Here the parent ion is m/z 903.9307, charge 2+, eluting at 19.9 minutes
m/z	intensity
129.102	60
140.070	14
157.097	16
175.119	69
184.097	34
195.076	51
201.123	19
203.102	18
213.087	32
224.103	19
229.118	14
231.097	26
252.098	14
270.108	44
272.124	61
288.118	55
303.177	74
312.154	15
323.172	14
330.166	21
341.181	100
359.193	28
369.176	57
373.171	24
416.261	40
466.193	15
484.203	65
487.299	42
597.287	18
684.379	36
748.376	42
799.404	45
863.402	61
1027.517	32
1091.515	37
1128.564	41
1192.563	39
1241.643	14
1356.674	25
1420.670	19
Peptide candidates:
1) ETGVDLTK[Succinyl]DNM[Oxidation]ALQR 99%
Modified residues: succinylation on K8 and oxidation on M11 | Precursor error: +0.2 ppm | Intensity explained: 80% | Bonds covered: 11 of 14 | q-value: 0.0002 | Protein's organism: Mus musculus | Measured neutral mass: 1805.847 Da | Order not shown by the fragments: E1-T2, D5-L6, N10-M11
Peak identities: 175.119 (y1), 303.177 (y2), 416.261 (y3), 487.299 (y4), 748.376 (y6), 863.402 (y7), 1091.515 (y8), 1192.563 (y9), 1420.670 (y11), 231.097 (b2), 288.118 (b3), 684.379 (y6-CH4SO), 799.404 (y7-CH4SO), 1027.517 (y8-CH4SO), 1128.564 (y9-CH4SO), 1241.643 (y10-CH4SO), 1356.674 (y11-CH4SO), 213.087 (b2-H2O), 270.108 (b3-H2O), 369.176 (b4-H2O), 484.203 (b5-H2O), 597.287 (b6-H2O), 203.102 (a2), 129.102 (internal-GV-CO), 157.097 (internal-GV), 201.123 (internal-DL-CO), 229.118 (internal-DL), 272.124 (internal-GVD), 312.154 (internal-TK[Succinyl]-H2O), 330.166 (internal-TK[Succinyl]), 373.171 (internal-TGVD)

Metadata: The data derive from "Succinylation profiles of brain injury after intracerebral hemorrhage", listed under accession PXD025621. Organism of origin: Mus musculus. The study asks how lysine succinylation of brain proteins changes after intracerebral hemorrhage in mice. Hemorrhage was induced by collagenase injection into the left striatum, with saline-injected sham controls. Brain tissue was taken 3 days later for label-free quantitative succinylproteomics, with three biological replicates per group. Conditions of this sample: strain: C57BL/6; material: brain tissue; treatment: sham (saline injection); time: 3 days after surgery; extract: succinyllysine-enriched peptides. The proteins underwent trypsin digestion. Acquired on Q Exactive HF with HCD.